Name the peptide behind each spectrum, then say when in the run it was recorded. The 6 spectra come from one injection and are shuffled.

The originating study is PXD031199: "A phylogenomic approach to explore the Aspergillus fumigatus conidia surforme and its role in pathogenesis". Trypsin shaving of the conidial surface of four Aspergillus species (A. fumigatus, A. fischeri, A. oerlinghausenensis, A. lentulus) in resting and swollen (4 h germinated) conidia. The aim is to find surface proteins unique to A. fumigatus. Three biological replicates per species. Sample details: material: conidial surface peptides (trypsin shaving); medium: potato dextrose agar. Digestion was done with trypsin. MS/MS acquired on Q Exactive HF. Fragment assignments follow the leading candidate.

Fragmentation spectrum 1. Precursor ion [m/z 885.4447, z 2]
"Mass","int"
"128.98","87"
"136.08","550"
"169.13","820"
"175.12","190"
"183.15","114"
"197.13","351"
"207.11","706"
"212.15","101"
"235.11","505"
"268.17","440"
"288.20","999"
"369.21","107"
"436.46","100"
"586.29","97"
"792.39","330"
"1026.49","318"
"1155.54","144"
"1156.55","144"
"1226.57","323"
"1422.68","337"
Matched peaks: 175.12 = y1, 288.20 = y2, 792.39 = y7, 1026.49 = y9, 1155.54 = y10, 1226.57 = y11, 1422.68 = y13, 235.11 = b2, 207.11 = a2, 169.13 = PV-CO internal, 197.13 = PV internal, 268.17 = PVA internal, 136.08 = imm. Y, 1156.55 = y10 iso1
Peptide call: AYLPVAESFGFNADLR
How sure: 0.99
Elution time: 59.8 minutes

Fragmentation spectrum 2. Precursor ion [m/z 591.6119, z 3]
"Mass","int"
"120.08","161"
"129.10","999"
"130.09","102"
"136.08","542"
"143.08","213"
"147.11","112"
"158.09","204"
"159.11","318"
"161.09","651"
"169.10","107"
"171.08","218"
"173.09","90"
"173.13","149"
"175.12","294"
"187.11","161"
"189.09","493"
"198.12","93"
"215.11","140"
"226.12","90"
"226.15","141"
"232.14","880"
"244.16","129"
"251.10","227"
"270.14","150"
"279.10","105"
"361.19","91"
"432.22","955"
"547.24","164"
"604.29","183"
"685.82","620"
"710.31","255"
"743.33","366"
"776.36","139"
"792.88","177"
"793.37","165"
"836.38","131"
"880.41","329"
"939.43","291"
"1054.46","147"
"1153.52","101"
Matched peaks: 175.12 = y1, 232.14 = y2, 361.19 = y3, 432.22 = y4, 547.24 = y5, 710.31 = y6, 880.41 = y8, 604.29 = y11++, 685.82 = y12++, 743.33 = y13++, 792.88 = y14++, 836.38 = y15++, 189.09 = b2, 158.09 = y1-NH3, 215.11 = y2-NH3, 171.08 = b2-H2O, 270.14 = b3-H2O, 161.09 = a2, 159.11 = SV-CO internal, 169.10 = SV-H2O internal, 187.11 = SV internal, 251.10 = DY-CO internal, 279.10 = DY internal, 136.08 = imm. Y
Peptide call: TSVDYGNRGIYDAEGR
How sure: 0.99
Elution time: 38.2 minutes

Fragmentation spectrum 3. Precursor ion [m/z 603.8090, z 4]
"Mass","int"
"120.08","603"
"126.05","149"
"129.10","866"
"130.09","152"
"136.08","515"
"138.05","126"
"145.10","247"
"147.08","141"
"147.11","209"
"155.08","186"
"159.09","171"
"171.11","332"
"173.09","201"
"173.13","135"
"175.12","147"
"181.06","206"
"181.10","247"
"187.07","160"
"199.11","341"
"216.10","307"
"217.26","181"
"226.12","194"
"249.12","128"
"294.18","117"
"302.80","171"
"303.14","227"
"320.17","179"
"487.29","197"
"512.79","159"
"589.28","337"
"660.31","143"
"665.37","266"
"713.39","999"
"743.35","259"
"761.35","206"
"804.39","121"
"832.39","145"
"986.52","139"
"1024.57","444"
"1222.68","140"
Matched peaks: 147.11 = y1, 487.29 = y4, 713.39 = y6, 1024.57 = y9, 512.79 = y9++, 1222.68 = y11, 320.17 = b2, 589.28 = b5, 660.31 = b6, 761.35 = b7, 832.39 = b8, 743.35 = b15++, 129.10 = y1-H2O, 130.09 = y1-NH3, 303.14 = b2-NH3, 804.39 = a8, 145.10 = AT-CO internal, 155.08 = PG internal, 171.11 = PT-CO internal, 173.09 = AT internal, 181.10 = PT-H2O internal, 187.07 = DA internal, 199.11 = PT internal, 136.08 = imm. Y
Peptide call: YRPGDATATAADPTPTLPESRPK
How sure: 0.99
Elution time: 39.4 minutes

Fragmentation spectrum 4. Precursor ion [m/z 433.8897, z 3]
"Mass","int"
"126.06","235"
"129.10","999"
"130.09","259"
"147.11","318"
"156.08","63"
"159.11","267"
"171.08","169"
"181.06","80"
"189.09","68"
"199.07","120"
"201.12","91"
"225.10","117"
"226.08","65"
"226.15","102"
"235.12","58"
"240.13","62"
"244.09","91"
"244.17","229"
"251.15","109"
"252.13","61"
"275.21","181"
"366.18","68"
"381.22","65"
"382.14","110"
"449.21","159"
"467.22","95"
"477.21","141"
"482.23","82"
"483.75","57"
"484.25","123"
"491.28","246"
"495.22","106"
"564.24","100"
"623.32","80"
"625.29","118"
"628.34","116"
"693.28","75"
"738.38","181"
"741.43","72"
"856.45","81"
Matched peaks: 147.11 = y1, 275.21 = y2, 491.28 = y4, 628.34 = y5, 741.43 = y6, 856.45 = y7, 129.10 = y1-H2O, 130.09 = y1-NH3, 483.75 = y8-H2O++, 484.25 = y8-NH3++, 199.07 = b2-H2O, 189.09 = a2, 366.18 = DLH internal, 467.22 = LHSE internal, 482.23 = HSEK internal
Peptide call: ESVQDLHSEKK
How sure: 0.99
Elution time: 22.6 minutes

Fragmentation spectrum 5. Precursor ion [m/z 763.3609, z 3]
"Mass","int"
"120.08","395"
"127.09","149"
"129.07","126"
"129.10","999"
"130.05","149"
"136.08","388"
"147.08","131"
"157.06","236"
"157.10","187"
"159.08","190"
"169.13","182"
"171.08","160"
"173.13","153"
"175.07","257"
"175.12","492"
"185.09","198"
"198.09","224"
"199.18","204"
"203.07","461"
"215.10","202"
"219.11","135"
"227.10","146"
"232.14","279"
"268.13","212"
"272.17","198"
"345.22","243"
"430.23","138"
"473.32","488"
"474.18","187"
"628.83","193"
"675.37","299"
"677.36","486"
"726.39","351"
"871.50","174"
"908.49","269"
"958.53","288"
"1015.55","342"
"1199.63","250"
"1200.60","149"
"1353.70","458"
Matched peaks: 175.12 = y1, 232.14 = y2, 345.22 = y3, 473.32 = y4, 675.37 = y6, 958.53 = y9, 1015.55 = y10, 1199.63 = y12, 628.83 = y13++, 1353.70 = y14, 677.36 = y14++, 203.07 = b2, 474.18 = b5, 175.07 = a2, 157.10 = SP-CO internal, 159.08 = SA internal, 185.09 = SP internal, 215.10 = DV internal
Peptide call: SDVDGSATDSPGPSGPSVSDKIGR
How sure: 0.99
Elution time: 34.5 minutes

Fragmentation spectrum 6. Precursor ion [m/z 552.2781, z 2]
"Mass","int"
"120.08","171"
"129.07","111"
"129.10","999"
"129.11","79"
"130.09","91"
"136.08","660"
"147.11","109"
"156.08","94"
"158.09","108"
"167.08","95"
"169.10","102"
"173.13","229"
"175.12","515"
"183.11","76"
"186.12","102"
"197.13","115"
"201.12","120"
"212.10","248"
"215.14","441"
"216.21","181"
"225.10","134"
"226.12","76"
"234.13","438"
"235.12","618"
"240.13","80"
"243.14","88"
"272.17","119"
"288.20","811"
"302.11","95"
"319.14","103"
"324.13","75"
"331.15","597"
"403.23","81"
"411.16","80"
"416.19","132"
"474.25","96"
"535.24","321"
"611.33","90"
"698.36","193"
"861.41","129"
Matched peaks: 175.12 = y1, 288.20 = y2, 403.23 = y3, 611.33 = y5, 698.36 = y6, 861.41 = y7, 243.14 = b2, 158.09 = y1-NH3, 215.14 = a2, 324.13 = HAD internal, 411.16 = SHAD internal, 129.11 = imm. R, 136.08 = imm. Y
Peptide call: EIYSHADIR
How sure: 0.99
Elution time: 32.2 minutes